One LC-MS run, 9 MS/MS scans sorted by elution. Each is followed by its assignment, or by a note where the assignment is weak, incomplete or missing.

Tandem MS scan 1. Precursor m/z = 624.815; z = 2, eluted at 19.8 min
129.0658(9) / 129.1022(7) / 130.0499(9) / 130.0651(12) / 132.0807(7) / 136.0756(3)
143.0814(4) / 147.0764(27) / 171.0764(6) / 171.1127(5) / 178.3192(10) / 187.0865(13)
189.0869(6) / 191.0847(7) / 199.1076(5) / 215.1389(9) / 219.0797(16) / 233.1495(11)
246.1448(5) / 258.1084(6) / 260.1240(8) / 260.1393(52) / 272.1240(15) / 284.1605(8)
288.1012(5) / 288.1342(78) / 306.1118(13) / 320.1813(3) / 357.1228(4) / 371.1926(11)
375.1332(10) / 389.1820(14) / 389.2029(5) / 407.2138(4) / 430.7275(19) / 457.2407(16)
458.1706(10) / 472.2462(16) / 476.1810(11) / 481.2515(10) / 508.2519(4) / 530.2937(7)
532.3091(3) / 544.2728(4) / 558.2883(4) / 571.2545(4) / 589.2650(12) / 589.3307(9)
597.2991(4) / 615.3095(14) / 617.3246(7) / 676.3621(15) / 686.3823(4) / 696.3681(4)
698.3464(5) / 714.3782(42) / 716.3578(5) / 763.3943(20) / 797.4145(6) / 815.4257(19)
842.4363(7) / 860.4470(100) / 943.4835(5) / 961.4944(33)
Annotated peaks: 147.0764 is y1 +Q, 246.1448 is y2 +V, 532.3091 is y5 +KSA, 589.3307 is y6 +G, 676.3621 is y7 +S, 763.3943 is y8 +S, 860.4470 is y9 +P, 430.7275 is y9²⁺, 961.4944 is y10 +T, 481.2515 is y10²⁺, 288.1342 is b2 +TW, 389.1820 is b3 +T, 129.0658 is y1-H2O, 130.0499 is y1-NH3, 842.4363 is y9-H2O, 943.4835 is y10-H2O, 472.2462 is y10-H2O²⁺, 260.1393 is a2, 171.1127 is int(AV), 199.1076 is int(TP), 272.1240 is int(PSS), 457.2407 is int(PSSGK), 544.2728 is int(PSSGKS)
Likeliest peptide: TWTPSSGKSAVQ (confidence 99%)
Formula: C54H85N15O19; Matched intensity: 58%; Neutral mass: 1247.615 Da; Cleavage: one end was not made by the enzyme; Residues the ladder does not order: T1-W2, K8-A10

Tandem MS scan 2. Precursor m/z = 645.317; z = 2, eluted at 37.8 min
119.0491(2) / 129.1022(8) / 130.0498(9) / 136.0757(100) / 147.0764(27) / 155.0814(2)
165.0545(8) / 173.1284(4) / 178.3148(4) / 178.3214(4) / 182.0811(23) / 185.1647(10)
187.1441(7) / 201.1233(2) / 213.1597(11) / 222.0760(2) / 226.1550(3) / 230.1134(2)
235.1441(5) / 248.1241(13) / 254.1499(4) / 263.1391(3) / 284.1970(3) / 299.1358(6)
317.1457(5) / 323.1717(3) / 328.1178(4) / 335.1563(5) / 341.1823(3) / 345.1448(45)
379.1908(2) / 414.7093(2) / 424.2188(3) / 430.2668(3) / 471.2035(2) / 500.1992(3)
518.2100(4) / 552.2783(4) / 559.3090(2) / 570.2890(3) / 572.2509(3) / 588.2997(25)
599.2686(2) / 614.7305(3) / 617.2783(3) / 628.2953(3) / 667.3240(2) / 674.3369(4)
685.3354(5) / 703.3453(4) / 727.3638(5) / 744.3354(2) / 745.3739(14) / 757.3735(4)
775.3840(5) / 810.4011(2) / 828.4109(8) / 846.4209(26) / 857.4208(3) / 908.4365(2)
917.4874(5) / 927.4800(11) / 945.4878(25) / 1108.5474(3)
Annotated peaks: 182.0811 is y1 +Y, 345.1448 is y2 +Y, 201.1233 is b2 +SL, 430.2668 is b4 +KT, 559.3090 is b5 +E, 674.3369 is b6 +D, 775.3840 is b7 +T, 846.4209 is b8 +A, 945.4878 is b9 +V, 1108.5474 is b10 +Y, 757.3735 is b7-H2O, 379.1908 is b7-H2O²⁺, 828.4109 is b8-H2O, 414.7093 is b8-H2O²⁺, 927.4800 is b9-H2O, 173.1284 is a2, 235.1441 is int(VY-CO), 263.1391 is int(VY), 136.0757 is imm Y
Likeliest peptide: SLKTEDTAVYY (confidence 99%)
Formula: C58H88N12O21; Matched intensity: 53%; Neutral mass: 1288.619 Da; Cleavage: one end was not made by the enzyme; Residues the ladder does not order: S1-L2, K3-T4

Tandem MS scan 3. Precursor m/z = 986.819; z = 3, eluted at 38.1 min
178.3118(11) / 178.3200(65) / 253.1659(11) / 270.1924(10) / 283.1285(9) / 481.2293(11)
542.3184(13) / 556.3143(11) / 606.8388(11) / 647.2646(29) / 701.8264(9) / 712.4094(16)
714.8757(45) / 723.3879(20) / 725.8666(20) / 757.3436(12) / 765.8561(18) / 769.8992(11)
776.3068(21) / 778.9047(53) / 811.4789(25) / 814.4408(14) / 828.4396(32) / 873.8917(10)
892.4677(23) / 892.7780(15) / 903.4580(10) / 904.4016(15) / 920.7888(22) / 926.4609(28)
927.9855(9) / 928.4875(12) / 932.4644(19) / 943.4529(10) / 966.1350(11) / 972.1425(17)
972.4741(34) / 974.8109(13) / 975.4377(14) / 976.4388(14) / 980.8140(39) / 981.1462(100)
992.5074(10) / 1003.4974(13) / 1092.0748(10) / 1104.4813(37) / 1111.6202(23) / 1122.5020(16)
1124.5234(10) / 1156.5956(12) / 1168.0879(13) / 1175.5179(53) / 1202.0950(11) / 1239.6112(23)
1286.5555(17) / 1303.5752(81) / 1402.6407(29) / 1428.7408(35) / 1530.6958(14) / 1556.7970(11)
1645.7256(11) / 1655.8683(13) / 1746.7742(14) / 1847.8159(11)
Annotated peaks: -
Likeliest peptide: unassigned
Neutral mass: 2957.435 Da

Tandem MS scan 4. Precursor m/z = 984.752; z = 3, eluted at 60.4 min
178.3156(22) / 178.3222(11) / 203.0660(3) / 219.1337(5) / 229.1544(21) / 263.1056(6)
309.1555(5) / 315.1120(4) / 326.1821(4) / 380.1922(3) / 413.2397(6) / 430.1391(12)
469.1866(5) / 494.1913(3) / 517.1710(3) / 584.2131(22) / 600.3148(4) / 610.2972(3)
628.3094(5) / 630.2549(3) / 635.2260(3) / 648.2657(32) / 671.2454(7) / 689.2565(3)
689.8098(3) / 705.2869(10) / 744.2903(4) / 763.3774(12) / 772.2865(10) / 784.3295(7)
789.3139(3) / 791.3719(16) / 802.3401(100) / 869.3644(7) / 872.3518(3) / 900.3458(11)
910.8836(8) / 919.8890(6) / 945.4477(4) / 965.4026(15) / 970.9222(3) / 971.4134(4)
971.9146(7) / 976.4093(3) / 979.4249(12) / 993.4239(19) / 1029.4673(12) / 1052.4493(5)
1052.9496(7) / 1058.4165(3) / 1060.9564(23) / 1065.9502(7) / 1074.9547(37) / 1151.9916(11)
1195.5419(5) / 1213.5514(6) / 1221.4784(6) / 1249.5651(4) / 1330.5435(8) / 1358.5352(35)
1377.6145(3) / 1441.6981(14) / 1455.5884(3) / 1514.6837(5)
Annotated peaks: 219.1337 is y2 +SL, 494.1913 is y4 +C(+57.02)D, 648.2657 is y6 +PG, 705.2869 is y7 +G, 802.3401 is y8 +P, 965.4026 is y9 +Y, 635.2260 is b6, 772.2865 is b7 +H, 900.3458 is b8 +Q, 1058.4165 is b10 +GT, 1221.4784 is b11 +Y, 1358.5352 is b12 +H, 1455.5884 is b13 +P, 869.3644 is b16²⁺ +PGQ, 919.8890 is b17²⁺ +T, 993.4239 is b18²⁺ +F, 1074.9547 is b19²⁺ +Y, 1151.9916 is b21²⁺ +PG, 630.2549 is y6-H2O, 784.3295 is y8-H2O, 910.8836 is b17-H2O²⁺, 1065.9502 is b19-H2O²⁺, 744.2903 is a7, 872.3518 is a8, 1330.5435 is a12, 203.0660 is int(DS), 309.1555 is int(PGPG), 315.1120 is int(PGC(+57.02)), 380.1922 is int(PPGQ), 430.1391 is int(PGC(+57.02)D), 469.1866 is int(PGPGC(+57.02)), 517.1710 is int(PGC(+57.02)DS), 584.2131 is int(PGPGC(+57.02)D), 628.3094 is int(PPGQTF)
Likeliest peptide: ASC(+57.02)GC(+57.02)VHQGTYHPPGQTFYPGPGC(+57.02)DSL as its M+2 isotope (confidence 99%)
Formula: C126H180N36O41S3; Matched intensity: 64%; Neutral mass: 2951.234 Da (M+2 peak); Residues the ladder does not order: A1-V6, G9-T10, P14-Q16, P22-G23, C24-D25, S26-L27

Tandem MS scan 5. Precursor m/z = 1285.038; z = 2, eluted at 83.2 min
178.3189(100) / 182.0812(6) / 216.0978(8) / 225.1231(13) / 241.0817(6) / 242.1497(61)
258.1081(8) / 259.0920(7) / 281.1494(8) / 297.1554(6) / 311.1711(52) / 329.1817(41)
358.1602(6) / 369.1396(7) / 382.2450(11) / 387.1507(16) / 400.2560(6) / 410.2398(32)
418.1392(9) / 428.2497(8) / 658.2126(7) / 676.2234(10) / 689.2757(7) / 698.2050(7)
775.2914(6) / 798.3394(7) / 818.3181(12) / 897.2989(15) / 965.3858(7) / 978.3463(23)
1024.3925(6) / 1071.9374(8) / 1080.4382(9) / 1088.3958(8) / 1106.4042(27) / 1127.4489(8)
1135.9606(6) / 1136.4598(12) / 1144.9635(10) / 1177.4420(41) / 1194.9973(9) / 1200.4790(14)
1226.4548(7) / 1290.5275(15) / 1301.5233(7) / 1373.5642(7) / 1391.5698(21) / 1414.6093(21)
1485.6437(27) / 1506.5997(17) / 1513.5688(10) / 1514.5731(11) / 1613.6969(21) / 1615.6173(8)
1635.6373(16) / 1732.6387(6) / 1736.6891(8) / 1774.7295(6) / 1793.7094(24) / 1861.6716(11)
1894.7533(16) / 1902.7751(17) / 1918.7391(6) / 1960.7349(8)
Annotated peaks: 182.0812 is y1 +Y, 281.1494 is y2 +V, 689.2757 is y5 +QE(+21.98)E, 818.3181 is y6 +E, 978.3463 is y7 +C(+57.02), 1106.4042 is y8 +Q, 1177.4420 is y9 +A, 1290.5275 is y10 +L, 1391.5698 is y11 +T, 1506.5997 is y12 +D, 1635.6373 is y13 +E, 1736.6891 is y14 +T, 1793.7094 is y15 +G, 1894.7533 is y16 +T, 242.1497 is b2 +IQ, 329.1817 is b3 +S, 428.2497 is b4 +V, 1088.3958 is y8-H2O, 1373.5642 is y11-H2O, 225.1231 is b2-NH3, 311.1711 is b3-H2O, 410.2398 is b4-H2O, 400.2560 is a4, 216.0978 is int(QS), 258.1081 is int(EQ), 418.1392 is int(QC(+57.02)E)
Likeliest peptide: IQSVSC(+57.02)TGTEDTLAQC(+57.02)EQEEVY + a sodium ion in place of a proton (+21.982 Da) (site open) (confidence 90%)
Neutral mass: 2568.061 Da

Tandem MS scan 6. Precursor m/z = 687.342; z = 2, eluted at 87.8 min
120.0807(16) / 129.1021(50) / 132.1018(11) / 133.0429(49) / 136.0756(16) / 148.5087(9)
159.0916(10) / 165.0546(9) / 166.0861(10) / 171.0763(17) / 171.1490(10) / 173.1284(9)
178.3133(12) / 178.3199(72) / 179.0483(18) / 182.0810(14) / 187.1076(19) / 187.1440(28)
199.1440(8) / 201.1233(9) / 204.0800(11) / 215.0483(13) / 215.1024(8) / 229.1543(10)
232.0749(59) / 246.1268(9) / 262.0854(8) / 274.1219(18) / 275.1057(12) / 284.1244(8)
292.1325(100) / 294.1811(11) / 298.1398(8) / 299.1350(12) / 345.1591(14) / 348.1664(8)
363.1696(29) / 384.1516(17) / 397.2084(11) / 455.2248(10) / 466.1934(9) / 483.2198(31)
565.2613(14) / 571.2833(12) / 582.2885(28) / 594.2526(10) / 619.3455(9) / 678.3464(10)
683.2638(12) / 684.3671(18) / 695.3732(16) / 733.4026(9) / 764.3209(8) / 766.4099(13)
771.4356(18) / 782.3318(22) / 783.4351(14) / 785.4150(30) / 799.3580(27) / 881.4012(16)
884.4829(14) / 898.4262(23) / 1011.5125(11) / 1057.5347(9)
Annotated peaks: 132.1018 is y1 +L, 292.1325 is y2 +C(+57.02), 363.1696 is y3 +A, 1057.5347 is y10, 799.3580 is b8, 898.4262 is b9 +V, 1011.5125 is b10 +I, 274.1219 is y2-H2O, 345.1591 is y3-H2O, 171.0763 is b2-H2O, 299.1350 is b3-H2O, 683.2638 is b7-NH3, 782.3318 is b8-NH3, 881.4012 is b9-NH3, 384.1516 is int(PDGN), 483.2198 is int(PDGNV), 582.2885 is int(PDGNVV), 133.0429 is imm C(cam)
Likeliest peptide: STQPDGNVVIAC(+57.02)L (confidence 99%)
Formula: C57H96N16O21S; Matched intensity: 39%; Neutral mass: 1372.669 Da; Cleavage: one end was not made by the enzyme; Residues the ladder does not order: S1-Q3, P4-V8

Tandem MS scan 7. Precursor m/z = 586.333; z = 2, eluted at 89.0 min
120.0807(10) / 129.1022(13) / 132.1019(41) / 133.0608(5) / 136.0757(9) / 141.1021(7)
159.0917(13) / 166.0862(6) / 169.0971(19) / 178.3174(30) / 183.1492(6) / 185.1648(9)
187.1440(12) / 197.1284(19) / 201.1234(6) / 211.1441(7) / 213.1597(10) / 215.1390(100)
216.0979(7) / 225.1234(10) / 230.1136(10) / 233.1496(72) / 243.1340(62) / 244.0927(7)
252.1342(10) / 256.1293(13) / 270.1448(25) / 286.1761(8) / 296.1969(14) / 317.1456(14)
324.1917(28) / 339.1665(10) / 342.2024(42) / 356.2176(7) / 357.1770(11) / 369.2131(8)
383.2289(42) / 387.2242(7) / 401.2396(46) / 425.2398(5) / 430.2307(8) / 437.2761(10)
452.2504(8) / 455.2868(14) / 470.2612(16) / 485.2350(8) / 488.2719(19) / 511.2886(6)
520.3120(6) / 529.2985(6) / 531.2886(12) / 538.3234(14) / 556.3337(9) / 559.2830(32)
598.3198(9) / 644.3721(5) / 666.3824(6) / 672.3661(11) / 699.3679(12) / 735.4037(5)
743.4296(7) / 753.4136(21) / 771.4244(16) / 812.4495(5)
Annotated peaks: 132.1019 is y1 +L, 233.1496 is y2 +T, 401.2396 is y4 +PA, 488.2719 is y5 +S, 243.1340 is b2 +EI, 342.2024 is b3 +V, 455.2868 is b4 +L, 556.3337 is b5 +T, 771.4244 is b7 +QS, 286.1761 is y3-H2O, 383.2289 is y4-H2O, 470.2612 is y5-H2O, 598.3198 is y6-H2O, 699.3679 is y7-H2O, 812.4495 is y8-H2O, 225.1234 is b2-H2O, 324.1917 is b3-H2O, 437.2761 is b4-H2O, 538.3234 is b5-H2O, 666.3824 is b6-H2O, 753.4136 is b7-H2O, 215.1390 is a2, 743.4296 is a7, 141.1021 is int(PA-CO), 169.0971 is int(PA), 185.1648 is int(IV-CO), 213.1597 is int(IV), 216.0979 is int(QS), 230.1136 is int(TQ), 252.1342 is int(PAT-H2O), 256.1293 is int(SPA), 270.1448 is int(PAT), 317.1456 is int(TQS), 357.1770 is int(SPAT), 430.2307 is int(LTQS)
Likeliest peptide: EIVLTQSPATL (confidence 99%)
Formula: C52H90N12O18; Matched intensity: 72%; Neutral mass: 1170.651 Da; Cleavage: one end was not made by the enzyme; Residues the ladder does not order: E1-I2, P8-A9

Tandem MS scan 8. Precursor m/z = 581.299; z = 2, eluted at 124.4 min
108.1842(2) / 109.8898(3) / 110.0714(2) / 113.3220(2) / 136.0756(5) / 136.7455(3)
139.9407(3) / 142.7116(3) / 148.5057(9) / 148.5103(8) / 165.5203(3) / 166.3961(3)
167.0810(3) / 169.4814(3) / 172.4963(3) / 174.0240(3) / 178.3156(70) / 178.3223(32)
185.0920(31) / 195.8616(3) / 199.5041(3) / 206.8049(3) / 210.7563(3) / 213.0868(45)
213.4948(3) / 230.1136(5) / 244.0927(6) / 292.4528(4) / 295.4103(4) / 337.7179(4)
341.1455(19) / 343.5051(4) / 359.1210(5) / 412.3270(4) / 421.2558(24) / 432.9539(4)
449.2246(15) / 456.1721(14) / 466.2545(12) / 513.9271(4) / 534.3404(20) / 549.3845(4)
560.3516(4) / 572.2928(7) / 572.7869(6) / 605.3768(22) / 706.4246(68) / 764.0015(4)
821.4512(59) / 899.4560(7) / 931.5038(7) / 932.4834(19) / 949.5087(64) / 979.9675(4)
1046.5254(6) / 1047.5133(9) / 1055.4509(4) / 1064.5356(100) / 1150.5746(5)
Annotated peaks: 421.2558 is y3 +RVF, 534.3404 is y4 +I, 605.3768 is y5 +A, 706.4246 is y6 +T, 821.4512 is y7 +D, 949.5087 is y8 +Q, 1064.5356 is y9 +D, 213.0868 is b2 +PD, 341.1455 is b3 +Q, 456.1721 is b4 +D, 449.2246 is b8²⁺, 931.5038 is y8-H2O, 932.4834 is y8-NH3, 466.2545 is y8-H2O²⁺, 1046.5254 is y9-H2O, 1047.5133 is y9-NH3, 185.0920 is a2, 572.2928 is precursor-H2O²⁺, 572.7869 is precursor-NH3²⁺, 244.0927 is int(DQ), 359.1210 is int(DQD)
Likeliest peptide: PDQDTAIRVF (confidence 99%)
Formula: C51H80N14O17; Matched intensity: 70%; Neutral mass: 1160.583 Da; Cleavage: one end was not made by the enzyme; Residues the ladder does not order: V9-F10

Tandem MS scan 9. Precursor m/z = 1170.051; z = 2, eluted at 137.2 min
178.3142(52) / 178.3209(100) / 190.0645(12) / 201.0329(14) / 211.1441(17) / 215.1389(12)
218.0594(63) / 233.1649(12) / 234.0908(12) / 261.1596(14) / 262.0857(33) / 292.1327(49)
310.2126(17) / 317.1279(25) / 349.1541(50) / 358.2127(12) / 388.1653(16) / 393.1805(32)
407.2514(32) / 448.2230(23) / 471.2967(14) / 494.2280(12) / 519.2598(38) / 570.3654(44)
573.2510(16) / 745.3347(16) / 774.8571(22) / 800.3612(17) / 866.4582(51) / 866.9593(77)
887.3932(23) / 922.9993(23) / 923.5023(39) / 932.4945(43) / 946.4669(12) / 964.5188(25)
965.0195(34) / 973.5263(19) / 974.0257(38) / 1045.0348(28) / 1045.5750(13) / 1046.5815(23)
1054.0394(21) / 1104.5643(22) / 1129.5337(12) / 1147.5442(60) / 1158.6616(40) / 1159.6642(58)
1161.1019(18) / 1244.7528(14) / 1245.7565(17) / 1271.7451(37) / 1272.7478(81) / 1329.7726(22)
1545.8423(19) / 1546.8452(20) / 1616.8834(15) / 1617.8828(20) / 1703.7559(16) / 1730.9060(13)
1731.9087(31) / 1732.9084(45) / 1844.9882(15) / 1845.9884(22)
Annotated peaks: 292.1327 is y2 +C(+57.02)L, 349.1541 is y3 +G, 448.2230 is y4 +V, 519.2598 is y5 +A, 261.1596 is b2 +LF, 358.2127 is b3 +P, 471.2967 is b4 +L, 570.3654 is b5 +V, 946.4669 is b8 +SC(+57.02)E, 1147.5442 is b10 +NS, 1129.5337 is b10-H2O, 1703.7559 is b16-H2O, 233.1649 is a2
Likeliest peptide: LFPLVSC(+57.02)ENSPSDTSSVAVGC(+57.02)L (confidence 90%)
Formula: C99H159N25O36S2; Matched intensity: 19%; Neutral mass: 2338.087 Da; Cleavage: one end was not made by the enzyme; Residues the ladder does not order: L1-F2, S6-E8, N9-S10, P11-V17, C21-L22

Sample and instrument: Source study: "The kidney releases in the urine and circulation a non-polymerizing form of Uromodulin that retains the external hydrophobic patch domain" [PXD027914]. The analysed material came from Homo sapiens. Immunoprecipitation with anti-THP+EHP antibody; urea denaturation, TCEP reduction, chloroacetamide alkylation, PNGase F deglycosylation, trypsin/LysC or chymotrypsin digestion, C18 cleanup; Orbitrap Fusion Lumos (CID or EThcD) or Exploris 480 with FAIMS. Sample conditions: method: Orbitrap Fusion Lumos, chymotrypsin digest, EThcD. The protein sample was treated with chymotrypsin for digestion. Dissociation method: HCD.